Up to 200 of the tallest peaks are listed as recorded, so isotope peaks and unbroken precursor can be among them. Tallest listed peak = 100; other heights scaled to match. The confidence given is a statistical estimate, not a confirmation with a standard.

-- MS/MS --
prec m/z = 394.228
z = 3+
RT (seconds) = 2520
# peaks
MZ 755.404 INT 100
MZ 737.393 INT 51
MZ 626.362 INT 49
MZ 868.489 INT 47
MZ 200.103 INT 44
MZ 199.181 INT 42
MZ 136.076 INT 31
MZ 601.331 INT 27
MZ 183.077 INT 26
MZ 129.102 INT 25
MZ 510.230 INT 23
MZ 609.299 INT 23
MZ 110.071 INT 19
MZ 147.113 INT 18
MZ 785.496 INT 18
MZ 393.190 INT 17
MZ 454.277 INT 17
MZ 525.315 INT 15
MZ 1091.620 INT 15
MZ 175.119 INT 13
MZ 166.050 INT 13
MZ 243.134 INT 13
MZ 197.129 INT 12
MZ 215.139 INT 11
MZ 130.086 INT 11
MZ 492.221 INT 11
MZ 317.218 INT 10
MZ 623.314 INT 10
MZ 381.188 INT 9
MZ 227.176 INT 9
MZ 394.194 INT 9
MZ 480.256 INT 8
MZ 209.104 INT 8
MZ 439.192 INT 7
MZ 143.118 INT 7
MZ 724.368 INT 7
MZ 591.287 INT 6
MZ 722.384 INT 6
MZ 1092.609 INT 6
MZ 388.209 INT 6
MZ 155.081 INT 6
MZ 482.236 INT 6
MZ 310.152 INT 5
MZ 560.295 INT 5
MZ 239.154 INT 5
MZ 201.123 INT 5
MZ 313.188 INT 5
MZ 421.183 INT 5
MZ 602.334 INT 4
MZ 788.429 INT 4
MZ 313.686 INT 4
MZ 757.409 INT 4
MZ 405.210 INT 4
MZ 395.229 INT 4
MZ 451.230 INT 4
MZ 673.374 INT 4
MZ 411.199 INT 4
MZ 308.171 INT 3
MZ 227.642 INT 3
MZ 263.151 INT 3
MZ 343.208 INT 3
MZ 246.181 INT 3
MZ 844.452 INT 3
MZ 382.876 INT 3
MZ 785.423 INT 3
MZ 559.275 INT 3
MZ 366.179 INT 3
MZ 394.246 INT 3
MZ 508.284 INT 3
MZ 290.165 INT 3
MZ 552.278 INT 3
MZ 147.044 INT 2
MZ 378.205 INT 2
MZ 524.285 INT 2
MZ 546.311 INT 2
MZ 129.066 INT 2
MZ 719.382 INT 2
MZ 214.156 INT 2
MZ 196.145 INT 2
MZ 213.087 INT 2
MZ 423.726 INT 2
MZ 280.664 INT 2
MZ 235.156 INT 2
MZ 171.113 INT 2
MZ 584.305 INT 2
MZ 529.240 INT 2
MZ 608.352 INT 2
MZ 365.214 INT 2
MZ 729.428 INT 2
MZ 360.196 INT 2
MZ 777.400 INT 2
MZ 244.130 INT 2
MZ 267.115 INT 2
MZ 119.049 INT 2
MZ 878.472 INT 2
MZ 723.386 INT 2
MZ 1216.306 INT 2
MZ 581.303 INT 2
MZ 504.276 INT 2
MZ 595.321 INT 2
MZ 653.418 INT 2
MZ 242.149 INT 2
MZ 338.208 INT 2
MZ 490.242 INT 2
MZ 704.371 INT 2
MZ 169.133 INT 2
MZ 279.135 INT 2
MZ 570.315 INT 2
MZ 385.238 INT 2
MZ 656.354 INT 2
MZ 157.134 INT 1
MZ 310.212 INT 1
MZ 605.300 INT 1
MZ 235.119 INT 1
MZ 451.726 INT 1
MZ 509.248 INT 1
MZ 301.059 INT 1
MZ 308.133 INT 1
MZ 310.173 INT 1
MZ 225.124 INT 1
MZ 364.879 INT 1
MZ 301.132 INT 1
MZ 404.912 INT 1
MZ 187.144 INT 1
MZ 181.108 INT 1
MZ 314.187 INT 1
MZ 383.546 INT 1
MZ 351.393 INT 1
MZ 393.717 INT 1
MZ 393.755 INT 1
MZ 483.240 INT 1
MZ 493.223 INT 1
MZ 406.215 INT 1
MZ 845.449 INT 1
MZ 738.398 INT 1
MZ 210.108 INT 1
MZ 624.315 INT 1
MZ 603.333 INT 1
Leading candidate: AQIIETAHAVK [99%]
Mods: none
Theoretical neutral mass: 1179.6612 Da
Share of listed intensity explained: 59%
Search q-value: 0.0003
Neutral mass: 1179.662 Da
Peak assignments:
755.40  y7
737.39  y7-18
626.36  y6
868.49  y8
200.10  b2
199.18  internal II-28
183.08  b2-17
129.10  y1-18
110.07  Imm-H
147.11  y1
454.28  y4
525.32  y5
1091.62  y10-18
243.13  internal IE
215.14  internal IE-28
130.09  y1-17
317.22  y3
381.19  internal TAHA
227.18  internal II
209.10  internal AH
439.19  internal ETAH
143.12  internal AV-28
1092.61  y10-17
310.15  internal TAH
313.19  b3
308.17  internal HAV
227.64  y4^2
246.18  y2
508.28  y5-17
290.17  y8^3
378.21  y7^2
546.31  y10-18^2
214.16  internal QI-28
423.73  b8-18^2
171.11  internal AV
608.35  y6-18
242.15  internal QI
225.12  internal IE-18
181.11  internal AH-28
738.40  y7-18+i
210.11  internal AH+i
Probably co-isolated: YGLDKPVTER [z=3] - y1 175.12, y3 405.21, y4 504.28, y5 601.33, y6 729.43, y7 844.45

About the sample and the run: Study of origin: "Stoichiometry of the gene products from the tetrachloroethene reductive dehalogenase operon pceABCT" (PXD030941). Digestion protease: trypsin. Data acquired on Orbitrap Exploris 480.